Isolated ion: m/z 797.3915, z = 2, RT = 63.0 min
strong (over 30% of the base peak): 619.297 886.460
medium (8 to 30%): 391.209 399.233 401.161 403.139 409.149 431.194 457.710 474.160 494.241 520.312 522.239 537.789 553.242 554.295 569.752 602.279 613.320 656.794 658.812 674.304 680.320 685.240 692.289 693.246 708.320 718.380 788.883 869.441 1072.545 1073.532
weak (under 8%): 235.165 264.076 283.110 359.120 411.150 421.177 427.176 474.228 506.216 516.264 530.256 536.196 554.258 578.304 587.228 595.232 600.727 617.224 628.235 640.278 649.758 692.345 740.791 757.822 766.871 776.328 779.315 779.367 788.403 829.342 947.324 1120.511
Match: NM[Oxidation]FLWPAVQQESK - probable, 90%
Elemental formula: C72H108N18O21S
Calculated mass: 1592.7657 Da
Precursor error: +1.7 ppm
Matched intensity: 40%
Cleavages seen: 5 of 12
Neutral mass: 1592.768 Da
Order not fixed by the main ion series: N1-F3, P6-A7, Q9-K13
Peak identities: 619.297 is y5, 718.380 is y6, 886.460 is y8, 1072.545 is y9, 409.149 is b3, 522.239 is b4, 708.320 is b5, 474.228 is y4-NH3, 602.279 is y5-NH3, 869.441 is y8-NH3, 494.241 is a4, 680.320 is a5, 788.883 is p-NH3(2+)

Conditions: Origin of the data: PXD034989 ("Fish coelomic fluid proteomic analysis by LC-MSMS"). Proteins were proteolysed with trypsin. Spectrometer: timsTOF Pro.